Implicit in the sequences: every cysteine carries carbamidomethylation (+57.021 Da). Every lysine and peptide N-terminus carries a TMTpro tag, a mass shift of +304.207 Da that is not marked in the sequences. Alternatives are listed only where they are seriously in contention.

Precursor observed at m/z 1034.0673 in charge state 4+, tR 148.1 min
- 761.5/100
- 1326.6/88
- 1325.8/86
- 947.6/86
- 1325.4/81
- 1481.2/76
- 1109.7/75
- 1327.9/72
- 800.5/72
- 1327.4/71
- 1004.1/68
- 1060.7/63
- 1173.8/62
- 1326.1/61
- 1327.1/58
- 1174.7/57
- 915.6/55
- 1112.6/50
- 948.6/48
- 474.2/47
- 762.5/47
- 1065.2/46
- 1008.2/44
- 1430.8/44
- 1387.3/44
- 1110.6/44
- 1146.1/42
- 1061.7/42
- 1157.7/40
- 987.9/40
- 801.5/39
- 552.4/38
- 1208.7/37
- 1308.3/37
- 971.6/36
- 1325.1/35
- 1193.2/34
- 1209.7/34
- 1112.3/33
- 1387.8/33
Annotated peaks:
y2+: 552.4
y4+: 800.5
y5+: 915.6
y7+: 1109.7
y8+: 1208.7
y22++: 1481.2
y22+++: 987.9
b4+: 761.5
b5+: 947.6
b6+: 1060.7
b7+: 1173.8
b25+++: 1112.3
b4+ isotope: 762.5
y4+ isotope: 801.5
b5+ isotope: 948.6
b6+ isotope: 1061.7
y7+ isotope: 1110.6
b7+ isotope: 1174.7
y8+ isotope: 1209.7
Possible peptides:
  INTQWLLTSGTTEANAWKSTLVGHDTFTK: 0.90
Calculated monoisotopic mass: 4132.2415 Da
Bond coverage: 9 of 28
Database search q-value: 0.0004
Protein: Streptavidin (P22629)
Residues: 128-156
Protein's organism: Streptomyces avidinii
Neutral mass: 4132.240 Da
Residues the ladder does not order: I1-Q4, T8-L21, G23-H24, T26-F27, T28-K29

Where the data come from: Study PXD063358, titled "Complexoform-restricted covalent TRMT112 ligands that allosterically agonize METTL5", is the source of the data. Species of origin: Homo sapiens. Sample conditions: strain: Ramos; material: cells; extract: streptavidin enrichment of probe-labelled proteins (protein-directed ABPP); method: TMT multiplex, MS3, Orbitrap; multiplexed conditions: DMSO or competitors FWG-1A, FWG-1B, FWG-2A, FWG-2B (50 µM, 3 h) followed by alkyne probes FWG-3A, FWG-3B, FWG-4A, FWG-4B (10 µM, 1 h); fraction: 01. The enzyme used for digestion was trypsin. These are CID spectra. Low-resolution MS/MS; allow 0.5 m/z on fragment masses.